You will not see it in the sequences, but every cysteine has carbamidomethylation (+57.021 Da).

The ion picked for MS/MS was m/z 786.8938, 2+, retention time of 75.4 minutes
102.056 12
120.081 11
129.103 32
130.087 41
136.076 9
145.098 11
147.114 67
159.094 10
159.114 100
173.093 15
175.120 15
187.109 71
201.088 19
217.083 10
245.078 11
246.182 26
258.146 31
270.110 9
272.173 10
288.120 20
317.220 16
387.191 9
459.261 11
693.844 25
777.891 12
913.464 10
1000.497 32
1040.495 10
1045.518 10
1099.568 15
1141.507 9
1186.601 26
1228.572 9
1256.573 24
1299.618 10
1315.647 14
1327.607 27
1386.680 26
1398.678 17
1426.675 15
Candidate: SVAESVSSSALSEAVK and a sodium ion in place of a proton (+21.982 Da), position not fixed by the fragments
Certainty: 0.90
Not ruled out: none
Source protein: Cytochrome b-c1 complex subunit 2, mitochondrial (QCR2, P83782); Organism: Candida albicans; Observed mass: 1571.773 Da
Annotated peaks: 102.056: imm E | 129.103: y1-H2O | 130.087: y1-NH3 | 147.114: y1 | 159.114: a2 | 173.093: int. AE-CO | 187.109: b2 | 201.088: int. AE | 217.083: int. ES | 246.182: y2 | 258.146: b3 | 270.110: int. AES-H2O | 288.120: int. AES | 317.220: y3 | 387.191: b4 | 693.844: y14 2+ | 777.891: prec-H2O 2+ | 913.464: y9 | 1000.497: y10 | 1099.568: y11 | 1186.601: y12 | 1228.572: a13 | 1256.573: b13 | 1299.618: a14 | 1315.647: y13 | 1327.607: b14 | 1386.680: y14 | 1398.678: a15 | 1426.675: b15

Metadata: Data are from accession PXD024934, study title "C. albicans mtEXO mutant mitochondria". Sample origin: Candida albicans. Sample details: material: isolated mitochondria; extract: FASP trypsin digest. The digestion used trypsin. The mass spectrometer used was LTQ Orbitrap Elite, with HCD as the fragmentation method.